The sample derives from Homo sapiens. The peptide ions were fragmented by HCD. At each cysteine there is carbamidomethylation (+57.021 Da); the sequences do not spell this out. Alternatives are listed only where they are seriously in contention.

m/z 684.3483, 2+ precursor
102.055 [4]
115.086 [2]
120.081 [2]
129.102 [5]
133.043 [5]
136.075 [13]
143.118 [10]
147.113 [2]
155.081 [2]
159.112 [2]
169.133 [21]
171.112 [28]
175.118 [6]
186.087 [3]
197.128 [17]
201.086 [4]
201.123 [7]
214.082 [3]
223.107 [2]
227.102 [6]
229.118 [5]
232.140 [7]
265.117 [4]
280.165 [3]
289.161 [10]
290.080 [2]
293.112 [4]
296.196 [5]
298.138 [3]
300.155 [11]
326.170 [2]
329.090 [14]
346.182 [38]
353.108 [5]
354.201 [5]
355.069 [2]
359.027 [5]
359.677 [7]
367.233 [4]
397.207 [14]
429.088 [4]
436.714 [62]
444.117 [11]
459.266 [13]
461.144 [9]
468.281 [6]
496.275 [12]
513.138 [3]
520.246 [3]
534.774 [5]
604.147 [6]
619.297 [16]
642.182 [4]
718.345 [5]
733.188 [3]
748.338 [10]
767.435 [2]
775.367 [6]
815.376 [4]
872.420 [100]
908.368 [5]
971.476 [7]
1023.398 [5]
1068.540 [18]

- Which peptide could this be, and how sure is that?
  VAEPVPGPTGGSSGR
Certainty: 99%

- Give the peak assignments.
  175.118  y1
232.140  y2
520.246  y6
718.345  y8
359.677  y8 2+
775.367  y9
872.420  y10
436.714  y10 2+
1068.540  y12
534.774  y12 2+
171.112  b2
300.155  b3
397.207  b4
496.275  b5
143.118  a2
468.281  a5
155.081  int. PG
169.133  int. PV-CO
197.128  int. PV
201.086  int. AE
227.102  int. EP
298.138  int. AEP
326.170  int. EPV
102.055  E immonium

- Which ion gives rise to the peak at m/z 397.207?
  The annotation at m/z 397.207 is b4, which stands for the first 4 residues (VAEP), charge 1+.

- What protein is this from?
  Fibroblast growth factor-binding protein 3 (FGFBP3, Q8TAT2), residues 36 to 50.

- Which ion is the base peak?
  It is y10 at m/z 872.420: the last 10 residues (PGPTGGSSGR), charge 1+.